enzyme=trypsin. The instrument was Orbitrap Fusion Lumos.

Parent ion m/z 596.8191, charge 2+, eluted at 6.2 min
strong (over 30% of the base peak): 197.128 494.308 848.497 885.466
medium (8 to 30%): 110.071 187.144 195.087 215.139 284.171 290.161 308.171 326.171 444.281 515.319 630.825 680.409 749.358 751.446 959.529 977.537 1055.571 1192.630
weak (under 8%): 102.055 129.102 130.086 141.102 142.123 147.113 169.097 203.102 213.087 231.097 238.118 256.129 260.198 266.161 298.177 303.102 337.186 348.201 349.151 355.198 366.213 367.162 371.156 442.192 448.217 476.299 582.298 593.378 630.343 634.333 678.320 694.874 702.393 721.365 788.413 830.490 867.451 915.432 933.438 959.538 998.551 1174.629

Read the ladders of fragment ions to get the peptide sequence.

Precursor record: m/z 596.8191 | charge 2+ | neutral mass 1191.624 Da.

The y ladder begins at 19.018 (water plus a proton) and is read from the C-terminus:
y1 147.113: +128.095 = K
y2 260.198: +113.085 = L/I
y4 444.281: +184.083 = possibly P + S
y5 515.319: +71.038 = A
y6 630.343: +115.024 = D
y8 788.413: +158.070 = possibly A + S, or G + T
y9 885.466: +97.053 = P
y10 998.551: +113.085 = L/I
y11 1055.571: +57.020 = G
Step from the last y ion to MH+: 137.06 = H

b ions: N-terminus first, starting mass one proton (1.007):
b2 195.087: +194.080 = possibly G + H
b3 308.171: +113.084 = L/I
b ion 678.320: +370.149 = a gap of unknown composition
b ion 749.358: +71.038 = A
b ion 933.438: +184.080 = possibly P + S
(MH+ - H2O) less the final b ion: 241.18 = possibly K + L/I

So far the sequence reads HGLP{158.070}DA{184.080}LK, with masses in place of the unread parts. L is written for L/I.

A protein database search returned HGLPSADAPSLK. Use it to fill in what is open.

The gap of 158.070 is SA, calculated 158.069.
The gap of 184.080 is PS, calculated 184.085.
The peptide's calculated mass is 1191.625 Da.

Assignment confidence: high
Peak annotations:
110.071 → imm. H
129.102 → y1-18
130.086 → y1-17
147.113 → y1
195.087 → b2
238.118 → int. PSA-18
256.129 → int. PSA
260.198 → y2
290.161 → b3-18
298.177 → int. LPS
308.171 → b3
355.198 → int. GLPS
371.156 → int. PSAD
442.192 → int. PSADA
444.281 → y4
515.319 → y5
630.343 → y6
678.320 → b7
721.365 → a8
749.358 → b8
788.413 → y8
867.451 → y9-18
885.466 → y9
915.432 → b10-18
933.438 → b10
998.551 → y10
1055.571 → y11
1192.630 → prec